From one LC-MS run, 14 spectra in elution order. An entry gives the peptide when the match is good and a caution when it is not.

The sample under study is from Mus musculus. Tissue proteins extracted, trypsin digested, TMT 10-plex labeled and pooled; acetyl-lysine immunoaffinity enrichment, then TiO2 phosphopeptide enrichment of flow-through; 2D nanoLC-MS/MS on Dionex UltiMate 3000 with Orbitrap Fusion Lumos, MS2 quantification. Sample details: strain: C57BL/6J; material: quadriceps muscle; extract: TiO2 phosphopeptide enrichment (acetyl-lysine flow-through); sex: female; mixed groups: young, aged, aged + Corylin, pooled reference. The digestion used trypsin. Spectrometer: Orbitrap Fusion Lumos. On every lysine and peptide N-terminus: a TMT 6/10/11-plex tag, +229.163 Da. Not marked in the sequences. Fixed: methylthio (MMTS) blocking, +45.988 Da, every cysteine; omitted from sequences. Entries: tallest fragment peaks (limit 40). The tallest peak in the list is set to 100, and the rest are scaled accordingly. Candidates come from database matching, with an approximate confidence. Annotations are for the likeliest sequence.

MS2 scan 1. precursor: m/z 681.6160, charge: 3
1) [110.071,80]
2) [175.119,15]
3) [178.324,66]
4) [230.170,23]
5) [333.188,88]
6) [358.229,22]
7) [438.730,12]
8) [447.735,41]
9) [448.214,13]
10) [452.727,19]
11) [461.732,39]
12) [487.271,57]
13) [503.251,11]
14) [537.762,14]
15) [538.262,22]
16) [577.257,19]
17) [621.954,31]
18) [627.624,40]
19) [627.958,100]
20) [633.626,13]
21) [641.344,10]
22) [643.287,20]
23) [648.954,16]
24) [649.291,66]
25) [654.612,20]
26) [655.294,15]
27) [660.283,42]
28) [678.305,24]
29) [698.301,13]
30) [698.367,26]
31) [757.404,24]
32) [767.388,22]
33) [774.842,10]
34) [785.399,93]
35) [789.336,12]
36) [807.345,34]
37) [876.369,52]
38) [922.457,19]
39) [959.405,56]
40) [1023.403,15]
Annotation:
175.119: y1 +R
333.188: y3 +TG
448.214: y4 +D
577.257: y5 +E
678.305: y6 +T
807.345: y7 +E
358.229: b1 +Q
487.271: b2 +E
641.344: b4 +PG
698.367: b5 +G
785.399: b6 +S
922.457: b7 +H
461.732: b7²⁺
789.336: y7-H2O
876.369: y8-H3PO4
1023.403: y9-H3PO4
767.388: b6-H2O
452.727: b7-H2O²⁺
757.404: a6
648.954: parent-H3PO4³⁺
660.283: parent-CH4SO³⁺
110.071: Imm-H
230.170: whole tag
Suggested sequence: QEPGGSHM(ox)S(ph)ETEDTGR, probability 85%; else QEPGGSHM(ox)SET(ph)EDTGR, probability 10%
PTMs: oxidation on M8 and phosphorylation on S9
Elemental formula: C74[13C]4H125N23[15N]O36PS
Cleavages seen: 12 of 15
Order not shown by the fragments: P3-G4, M8-S9, T14-G15

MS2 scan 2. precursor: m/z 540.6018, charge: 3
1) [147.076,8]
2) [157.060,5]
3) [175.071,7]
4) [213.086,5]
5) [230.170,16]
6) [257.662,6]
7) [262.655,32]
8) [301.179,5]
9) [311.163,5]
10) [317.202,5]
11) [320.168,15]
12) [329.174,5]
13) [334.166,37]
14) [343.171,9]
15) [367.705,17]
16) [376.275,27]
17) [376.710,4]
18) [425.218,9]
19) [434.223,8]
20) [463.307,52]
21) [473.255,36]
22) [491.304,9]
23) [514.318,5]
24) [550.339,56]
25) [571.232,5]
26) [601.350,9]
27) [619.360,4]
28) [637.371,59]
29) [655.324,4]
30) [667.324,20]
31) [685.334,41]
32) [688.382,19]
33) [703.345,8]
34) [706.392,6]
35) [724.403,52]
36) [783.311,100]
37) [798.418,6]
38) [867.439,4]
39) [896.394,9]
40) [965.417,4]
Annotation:
376.275: y1 +K
463.307: y2 +S
550.339: y3 +S
637.371: y4 +S
724.403: y5 +S
317.202: b1 +S
571.232: b3 +SS(ph)
783.311: b5 +PD
896.394: b6 +L
619.360: y4-H2O
706.392: y5-H2O
473.255: b3-H3PO4
685.334: b5-H3PO4
798.418: b6-H3PO4
965.417: b7-H2O
147.076: internal-SS-CO
157.060: internal-SS-H2O
175.071: internal-SS
213.086: internal-PD
230.170: whole tag
Suggested sequence: SSS(ph)PDLSSSSK, probability 65%; else SS(ph)SPDLSSSSK, probability 30%

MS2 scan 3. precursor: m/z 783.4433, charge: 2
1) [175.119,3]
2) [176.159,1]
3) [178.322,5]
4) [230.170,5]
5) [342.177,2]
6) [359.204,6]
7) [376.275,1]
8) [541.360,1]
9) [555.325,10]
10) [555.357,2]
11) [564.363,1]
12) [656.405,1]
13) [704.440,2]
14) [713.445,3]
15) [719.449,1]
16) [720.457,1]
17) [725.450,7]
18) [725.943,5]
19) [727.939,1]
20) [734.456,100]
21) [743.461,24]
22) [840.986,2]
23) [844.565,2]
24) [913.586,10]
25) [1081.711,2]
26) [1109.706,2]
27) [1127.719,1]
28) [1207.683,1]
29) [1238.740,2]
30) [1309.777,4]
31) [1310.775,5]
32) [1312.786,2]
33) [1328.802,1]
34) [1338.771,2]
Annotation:
175.119: y1 +R
359.204: y3 +PS
555.325: y5 +PV
844.565: b4
1207.683: b7 +S(ph)PV
342.177: y3-NH3
913.586: b5-H3PO4
1109.706: b7-H3PO4
555.357: b7-H3PO4²⁺
734.456: parent-H3PO4²⁺
230.170: whole tag
Suggested sequence: SGLKS(ph)PVPSR, probability 90%
PTMs: phosphorylation on S5
Elemental formula: C60[13C]8H119N16[15N]2O21P
Cleavages seen: 4 of 9
Order not shown by the fragments: S1-K4, P6-V7, P8-S9

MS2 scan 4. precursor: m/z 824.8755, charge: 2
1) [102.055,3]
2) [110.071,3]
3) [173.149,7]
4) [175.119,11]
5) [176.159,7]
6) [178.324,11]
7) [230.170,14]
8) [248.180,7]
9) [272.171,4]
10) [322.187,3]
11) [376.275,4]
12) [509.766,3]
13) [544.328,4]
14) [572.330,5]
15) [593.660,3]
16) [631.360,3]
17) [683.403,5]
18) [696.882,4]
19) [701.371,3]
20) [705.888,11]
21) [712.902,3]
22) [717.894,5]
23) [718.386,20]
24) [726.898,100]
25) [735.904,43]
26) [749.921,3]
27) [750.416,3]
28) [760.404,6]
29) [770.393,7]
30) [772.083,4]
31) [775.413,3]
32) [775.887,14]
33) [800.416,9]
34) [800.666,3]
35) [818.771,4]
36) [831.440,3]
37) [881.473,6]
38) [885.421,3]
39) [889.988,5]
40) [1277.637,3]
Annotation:
175.119: y1 +R
322.187: y2 +F
572.330: y4 +HI
701.371: y5 +E
770.393: y6-H3PO4
885.421: y7-H3PO4
683.403: b4-H3PO4
775.887: parent-H3PO4²⁺
102.055: Imm-E
110.071: Imm-H
230.170: whole tag
Suggested sequence: S(ph)LRDS(ph)EHIFR, probability 90%
PTMs: phosphorylation on S1 and phosphorylation on S5
Elemental formula: C62[13C]4H108N19[15N]O25P2
Cleavages seen: 4 of 9
Order not shown by the fragments: S1-S5, H7-I8

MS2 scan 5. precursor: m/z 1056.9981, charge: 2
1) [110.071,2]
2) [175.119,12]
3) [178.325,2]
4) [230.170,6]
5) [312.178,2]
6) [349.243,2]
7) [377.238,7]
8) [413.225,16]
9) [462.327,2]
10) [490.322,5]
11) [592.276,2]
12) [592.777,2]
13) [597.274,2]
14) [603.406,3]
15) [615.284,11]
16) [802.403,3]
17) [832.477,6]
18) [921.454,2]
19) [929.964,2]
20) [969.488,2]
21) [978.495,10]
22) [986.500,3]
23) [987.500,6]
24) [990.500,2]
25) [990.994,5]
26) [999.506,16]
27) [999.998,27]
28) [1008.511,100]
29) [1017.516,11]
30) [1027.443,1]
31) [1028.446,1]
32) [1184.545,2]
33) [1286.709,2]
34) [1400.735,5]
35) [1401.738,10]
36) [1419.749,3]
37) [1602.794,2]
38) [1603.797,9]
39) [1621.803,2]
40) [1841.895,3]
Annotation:
175.119: y1 +R
312.178: y2 +H
413.225: y3 +T
615.284: y5 +SD
377.238: b1 +F
490.322: b2 +I
603.406: b3 +I
832.477: b5 +ND
597.274: y5-H2O
1027.443: y9-H3PO4
592.276: y10-H3PO4²⁺
1400.735: b10-H3PO4
1602.794: b12-H3PO4
349.243: a1
462.327: a2
110.071: Imm-H
230.170: whole tag
592.777: y10-H3PO4²⁺ iso1
1028.446: y9-H3PO4 iso1
Suggested sequence: FIINDREVS(ph)DSDTHR, probability 98%
PTMs: phosphorylation on S9
Elemental formula: C83[13C]4H139N25[15N]O33P
Cleavages seen: 8 of 14
Order not shown by the fragments: N4-D5, R6-D10, S11-D12

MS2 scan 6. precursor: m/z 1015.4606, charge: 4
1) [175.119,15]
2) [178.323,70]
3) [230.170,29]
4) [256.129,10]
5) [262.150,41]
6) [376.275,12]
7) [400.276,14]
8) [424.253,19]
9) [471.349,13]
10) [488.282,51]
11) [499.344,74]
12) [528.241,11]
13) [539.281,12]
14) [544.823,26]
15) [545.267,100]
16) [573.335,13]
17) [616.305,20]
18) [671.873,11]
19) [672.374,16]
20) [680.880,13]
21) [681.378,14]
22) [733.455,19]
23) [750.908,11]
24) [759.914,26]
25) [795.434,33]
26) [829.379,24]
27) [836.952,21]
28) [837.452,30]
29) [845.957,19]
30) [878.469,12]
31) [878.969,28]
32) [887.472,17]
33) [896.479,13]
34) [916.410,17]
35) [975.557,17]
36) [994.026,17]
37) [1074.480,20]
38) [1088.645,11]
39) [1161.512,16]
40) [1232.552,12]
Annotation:
175.119: y1 +R
262.150: y2 +S
545.267: y5 +PGE
616.305: y6 +A
400.276: b2 +LG
499.344: b3 +V
733.455: b5 +PH
424.253: b6²⁺ +N
975.557: b7 +Q
488.282: b7²⁺
1088.645: b8 +L
544.823: b8²⁺
573.335: b9²⁺ +G
680.880: b11²⁺ +SQ
759.914: b13²⁺ +TG
795.434: b14²⁺ +A
845.957: b15²⁺ +T
896.479: b16²⁺ +T
528.241: y5-NH3
829.379: y9-H3PO4
916.410: y10-H3PO4
1074.480: y12-H3PO4
1161.512: y13-H3PO4
1232.552: y14-H3PO4
671.873: b11-H2O²⁺
750.908: b13-H2O²⁺
836.952: b15-H2O²⁺
887.472: b16-H2O²⁺
471.349: a3
256.129: internal-PSA
230.170: whole tag
672.374: b11-H2O²⁺ iso1
681.378: b11²⁺ iso1
837.452: b15-H2O²⁺ iso1
Suggested sequence: LGVPHNQLGSQTGATTPSAES(ph)LGSEASGTSGSS(ph)APGESR, probability 10%; else LGVPHNQLGSQTGATTPSAES(ph)LGSEASGTSGS(ph)SAPGESR, probability 10%; else LGVPHNQLGSQTGATTPS(ph)AESLGSEASGTSGSS(ph)APGESR, probability 10%; else LGVPHNQLGSQTGATTPS(ph)AESLGSEASGTSGS(ph)SAPGESR, probability 10%

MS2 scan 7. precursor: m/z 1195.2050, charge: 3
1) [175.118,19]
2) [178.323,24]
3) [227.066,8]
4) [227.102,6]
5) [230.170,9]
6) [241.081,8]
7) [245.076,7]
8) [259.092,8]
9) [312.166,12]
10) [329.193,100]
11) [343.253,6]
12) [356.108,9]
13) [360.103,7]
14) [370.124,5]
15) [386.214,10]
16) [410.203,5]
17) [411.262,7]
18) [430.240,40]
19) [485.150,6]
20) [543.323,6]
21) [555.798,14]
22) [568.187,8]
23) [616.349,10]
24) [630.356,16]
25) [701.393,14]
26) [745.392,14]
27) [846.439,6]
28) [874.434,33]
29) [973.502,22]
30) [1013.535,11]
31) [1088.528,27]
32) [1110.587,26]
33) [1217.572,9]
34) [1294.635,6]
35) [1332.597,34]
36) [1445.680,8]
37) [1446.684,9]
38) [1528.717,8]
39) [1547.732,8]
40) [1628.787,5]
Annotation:
175.118: y1 +R
329.193: y3 +PG
430.240: y4 +T
543.323: y5 +L
630.356: y6 +S
701.393: y7 +A
1013.535: y10 +PSQ
1110.587: y11 +P
555.798: y11²⁺
343.253: b1 +L
616.349: b4 +GSE
745.392: b5 +E
874.434: b6 +E
973.502: b7 +V
1088.528: b8 +D
1217.572: b9 +E
1332.597: b10 +D
1445.680: b11 +L
312.166: y3-NH3
1294.635: y13-H3PO4
1528.717: b12-H2O
846.439: a6
227.066: internal-DE-H2O
241.081: internal-EE-H2O
245.076: internal-DE
259.092: internal-EE
360.103: internal-DED
410.203: internal-PPSQ
230.170: whole tag
1446.684: b11 iso1
Suggested sequence: LGSEEEVDEDLTVDESSQDS(ph)PPSQASLTPGR, probability 85%; else LGSEEEVDEDLT(ph)VDESSQDSPPSQASLTPGR, probability 10%
PTMs: phosphorylation on S20
Elemental formula: C141[13C]4H233N37[15N]O65P
Cleavages seen: 17 of 30
Order not shown by the fragments: G2-E4, T12-S20, P22-Q24, P29-G30

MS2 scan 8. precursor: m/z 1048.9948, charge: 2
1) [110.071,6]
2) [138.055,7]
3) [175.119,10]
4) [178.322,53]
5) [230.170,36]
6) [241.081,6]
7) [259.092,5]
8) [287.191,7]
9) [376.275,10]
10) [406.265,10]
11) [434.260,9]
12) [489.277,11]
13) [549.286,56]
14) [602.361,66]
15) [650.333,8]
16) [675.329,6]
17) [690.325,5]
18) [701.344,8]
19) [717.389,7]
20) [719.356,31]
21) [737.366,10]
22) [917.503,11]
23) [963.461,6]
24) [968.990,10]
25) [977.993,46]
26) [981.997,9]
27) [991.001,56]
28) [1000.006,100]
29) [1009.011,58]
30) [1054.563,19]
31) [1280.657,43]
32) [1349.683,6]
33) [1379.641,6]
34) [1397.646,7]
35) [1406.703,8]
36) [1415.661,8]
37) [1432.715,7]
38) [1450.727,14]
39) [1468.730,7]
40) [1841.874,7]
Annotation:
175.119: y1 +R
489.277: y5
602.361: y6 +L
717.389: y7 +D
917.503: y9 +SL
1054.563: y10 +H
1280.657: y12 +PE
287.191: b1 +G
434.260: b2 +F
549.286: b3 +D
650.333: b4 +T
1349.683: y13-H3PO4
1450.727: y14-H3PO4
719.356: b5-H3PO4
1397.646: b11-H3PO4
406.265: a2
1000.006: parent-H3PO4²⁺
110.071: Imm-H
230.170: whole tag
Suggested sequence: GFDTS(ph)PEHSLDLGISGR, probability 99%
PTMs: phosphorylation on S5
Elemental formula: C84[13C]4H139N23[15N]O33P
Cleavages seen: 11 of 16
Order not shown by the fragments: P6-E7, S9-L10, G13-G16

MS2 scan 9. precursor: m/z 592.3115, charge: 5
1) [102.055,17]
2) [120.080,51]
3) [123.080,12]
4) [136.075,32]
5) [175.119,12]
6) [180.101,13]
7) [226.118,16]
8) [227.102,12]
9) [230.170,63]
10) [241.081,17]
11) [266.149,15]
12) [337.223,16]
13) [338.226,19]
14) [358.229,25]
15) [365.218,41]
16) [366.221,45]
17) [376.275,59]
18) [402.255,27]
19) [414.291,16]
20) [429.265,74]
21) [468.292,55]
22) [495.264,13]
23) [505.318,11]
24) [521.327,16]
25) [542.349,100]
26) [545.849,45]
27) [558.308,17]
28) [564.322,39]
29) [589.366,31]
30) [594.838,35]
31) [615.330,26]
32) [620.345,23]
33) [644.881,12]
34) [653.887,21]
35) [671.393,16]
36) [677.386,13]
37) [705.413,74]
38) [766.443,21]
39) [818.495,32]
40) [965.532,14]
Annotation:
175.119: y1 +R
468.292: y4 +PPV
594.838: y8²⁺
358.229: b1 +Q
429.265: b2 +A
542.349: b3 +L
705.413: b4 +Y
818.495: b5 +L
965.532: b6 +M(ox)
545.849: y8-H3PO4²⁺
589.366: y9-H3PO4²⁺
653.887: y10-H3PO4²⁺
766.443: y12-H3PO4²⁺
226.118: internal-PQ
102.055: Imm-E
120.080: Imm-F
136.075: Imm-Y
230.170: whole tag
Suggested sequence: QALYLM(ox)FDTPQESPVKS(ph)PPVR, probability 99%
PTMs: oxidation on M6 and phosphorylation on S17
Elemental formula: C125[13C]8H212N29[15N]2O40PS
Cleavages seen: 9 of 20
Order not shown by the fragments: F7-S13, P14-S17, P18-V20

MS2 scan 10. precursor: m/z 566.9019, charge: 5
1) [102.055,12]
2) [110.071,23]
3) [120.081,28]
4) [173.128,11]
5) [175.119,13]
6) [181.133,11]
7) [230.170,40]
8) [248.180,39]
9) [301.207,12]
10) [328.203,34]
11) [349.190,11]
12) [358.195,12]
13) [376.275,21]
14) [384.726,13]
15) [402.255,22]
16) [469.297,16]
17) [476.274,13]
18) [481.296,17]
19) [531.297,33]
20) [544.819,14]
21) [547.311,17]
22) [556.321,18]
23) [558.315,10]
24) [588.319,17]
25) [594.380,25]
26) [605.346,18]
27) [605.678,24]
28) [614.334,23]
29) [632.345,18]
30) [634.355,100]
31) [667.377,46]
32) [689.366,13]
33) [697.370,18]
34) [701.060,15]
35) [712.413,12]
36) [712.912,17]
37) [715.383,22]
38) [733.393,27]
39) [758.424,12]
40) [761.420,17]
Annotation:
175.119: y1 +R
328.203: y6²⁺
402.255: b2 +TA
531.297: b3 +E
632.345: b4 +T
733.393: b5 +T
712.413: y13-H3PO4²⁺
614.334: b4-H2O
715.383: b5-H2O
547.311: parent-H3PO4⁵⁺
102.055: Imm-E
120.081: Imm-F
230.170: whole tag
712.912: y13-H3PO4²⁺ iso1
Suggested sequence: TAETTVSFSRPTFLQLS(ph)PGGLRR, probability 75%; else TAETTVSFSRPT(ph)FLQLSPGGLRR, probability 5%

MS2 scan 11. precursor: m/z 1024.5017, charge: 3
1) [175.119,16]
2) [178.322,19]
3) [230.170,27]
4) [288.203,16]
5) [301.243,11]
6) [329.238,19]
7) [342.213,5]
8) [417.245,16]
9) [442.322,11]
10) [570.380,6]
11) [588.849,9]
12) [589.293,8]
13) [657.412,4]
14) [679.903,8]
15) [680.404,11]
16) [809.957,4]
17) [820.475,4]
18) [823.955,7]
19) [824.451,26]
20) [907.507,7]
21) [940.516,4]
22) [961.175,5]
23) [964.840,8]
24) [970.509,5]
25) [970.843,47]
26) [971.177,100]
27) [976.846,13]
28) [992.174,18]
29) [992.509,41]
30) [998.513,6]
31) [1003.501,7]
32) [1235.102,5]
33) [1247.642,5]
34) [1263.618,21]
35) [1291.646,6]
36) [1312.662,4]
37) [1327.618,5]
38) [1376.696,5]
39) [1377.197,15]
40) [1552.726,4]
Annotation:
175.119: y1 +R
288.203: y2 +L
417.245: y3 +E
1327.618: y11
329.238: b1 +V
442.322: b2 +I
570.380: b3 +Q
657.412: b4 +S
820.475: b5 +Y
907.507: b6 +S
588.849: b8²⁺ +IR
1003.501: y9-CH4SO
1263.618: y11-CH4SO
679.903: b10-H3PO4²⁺
823.955: b13-H3PO4²⁺
301.243: a1
230.170: whole tag
680.404: b10-H3PO4²⁺ iso1
Suggested sequence: VIQSYSIRIS(ph)SSNPYSTVTM(ox)DELR, probability 85%; else VIQSYSIRISS(ph)SNPYSTVTM(ox)DELR, probability 5%; else VIQSYSIRISSS(ph)NPYSTVTM(ox)DELR, probability 5%
PTMs: phosphorylation on S10 and oxidation on M20
Elemental formula: C126[13C]4H213N33[15N]O47PS
Cleavages seen: 11 of 23
Order not shown by the fragments: I7-R8, I9-N13, P14-D21

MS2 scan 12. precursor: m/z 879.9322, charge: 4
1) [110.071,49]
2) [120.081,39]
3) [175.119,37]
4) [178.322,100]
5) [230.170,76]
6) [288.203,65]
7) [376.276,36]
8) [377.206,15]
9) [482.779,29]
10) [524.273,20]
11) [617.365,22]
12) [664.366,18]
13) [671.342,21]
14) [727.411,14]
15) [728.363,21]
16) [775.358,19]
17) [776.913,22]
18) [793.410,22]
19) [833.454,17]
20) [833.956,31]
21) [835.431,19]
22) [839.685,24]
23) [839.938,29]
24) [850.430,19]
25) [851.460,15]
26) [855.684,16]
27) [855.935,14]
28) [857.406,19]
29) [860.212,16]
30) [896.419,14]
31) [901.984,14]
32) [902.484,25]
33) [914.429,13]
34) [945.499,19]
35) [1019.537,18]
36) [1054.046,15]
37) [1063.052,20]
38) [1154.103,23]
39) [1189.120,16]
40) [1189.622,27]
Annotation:
175.119: y1 +R
288.203: y2 +L
851.460: y7
776.913: y11²⁺
833.454: y12²⁺ +L
901.984: y13²⁺ +H
945.499: y14²⁺ +S
377.206: b1 +M(ox)
524.273: b2 +F
671.342: b3 +F
728.363: b4 +G
857.406: b5 +E
914.429: b6 +G
1054.046: y16-NH3²⁺
1189.120: y19-H3PO4²⁺
664.366: b4-CH4SO
793.410: b5-CH4SO
850.430: b6-CH4SO
896.419: b6-H2O
110.071: Imm-H
120.081: Imm-F
230.170: whole tag
833.956: y12²⁺ iso1
902.484: y13²⁺ iso1
1189.622: y19-H3PO4²⁺ iso1
Suggested sequence: M(ox)FFGEGQAS(ph)LSFSHLNKDDEGLYTLR, probability 55%; else M(ox)FFGEGQASLS(ph)FSHLNKDDEGLYTLR, probability 30%

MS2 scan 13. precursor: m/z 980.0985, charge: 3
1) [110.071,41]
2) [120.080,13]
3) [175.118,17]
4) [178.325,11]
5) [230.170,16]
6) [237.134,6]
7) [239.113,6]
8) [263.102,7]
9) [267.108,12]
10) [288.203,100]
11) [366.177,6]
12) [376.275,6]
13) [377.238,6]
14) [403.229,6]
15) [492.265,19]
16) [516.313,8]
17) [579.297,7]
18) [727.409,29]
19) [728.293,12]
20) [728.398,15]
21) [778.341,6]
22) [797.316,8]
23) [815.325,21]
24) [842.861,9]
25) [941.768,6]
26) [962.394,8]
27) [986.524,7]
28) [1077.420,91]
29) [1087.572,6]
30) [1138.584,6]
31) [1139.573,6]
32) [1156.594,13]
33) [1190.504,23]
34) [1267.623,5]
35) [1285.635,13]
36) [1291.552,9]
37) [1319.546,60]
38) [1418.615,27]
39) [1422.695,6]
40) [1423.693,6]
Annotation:
175.118: y1 +R
288.203: y2 +I
403.229: y3 +D
516.313: y4 +I
727.409: y6 +PN
986.524: y9 +GTT
1087.572: y10 +T
377.238: b1 +F
492.265: b2 +D
579.297: b3 +S
728.293: b4 +C
815.325: b5 +S
962.394: b6 +F
1077.420: b7 +D
1190.504: b8 +L
1319.546: b9 +E
1418.615: b10 +V
778.341: b11²⁺ +H
842.861: b12²⁺ +E
1156.594: y11-H3PO4
1285.635: y12-H3PO4
1422.695: y13-H3PO4
797.316: b5-H2O
1291.552: a9
237.134: internal-VH
239.113: internal-HE-CO
263.102: internal-FD
267.108: internal-HE
366.177: internal-EVH
110.071: Imm-H
120.080: Imm-F
230.170: whole tag
1423.693: y13-H3PO4 iso1
Suggested sequence: FDSCSFDLEVHES(ph)TGTTPNIDIR, probability 95%
PTMs: phosphorylation on S13
Elemental formula: C119[13C]4H190N30[15N]O46PS2
Cleavages seen: 19 of 22
Order not shown by the fragments: G15-T17, P18-N19

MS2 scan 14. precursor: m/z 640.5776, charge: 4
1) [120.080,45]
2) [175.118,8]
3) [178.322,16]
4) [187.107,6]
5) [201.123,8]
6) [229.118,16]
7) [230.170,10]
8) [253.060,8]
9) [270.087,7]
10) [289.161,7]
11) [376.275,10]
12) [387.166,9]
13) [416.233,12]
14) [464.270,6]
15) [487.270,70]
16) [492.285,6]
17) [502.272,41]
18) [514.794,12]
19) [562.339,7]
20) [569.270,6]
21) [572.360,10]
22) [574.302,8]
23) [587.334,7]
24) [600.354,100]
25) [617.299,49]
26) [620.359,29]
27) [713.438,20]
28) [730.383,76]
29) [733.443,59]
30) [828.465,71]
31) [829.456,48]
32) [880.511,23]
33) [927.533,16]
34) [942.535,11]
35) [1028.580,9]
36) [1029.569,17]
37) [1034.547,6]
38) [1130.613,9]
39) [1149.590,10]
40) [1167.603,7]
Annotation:
175.118: y1 +R
289.161: y2 +N
502.272: y4 +NV
617.299: y5 +D
730.383: y6 +L
829.456: y7 +V
942.535: y8 +L
1029.569: y9 +S
1130.613: y10 +T
416.233: b2 +DA
487.270: b3 +A
600.354: b4 +I
713.438: b5 +I
828.465: b6 +D
927.533: b7 +V
1028.580: b8 +T
572.360: a4
201.123: internal-VT
229.118: internal-ID
120.080: Imm-F
230.170: whole tag
Suggested sequence: DAAIIDVTSS(ph)FTSLVLDNVNR, probability 55%; else DAAIIDVTS(ph)SFTSLVLDNVNR, probability 40%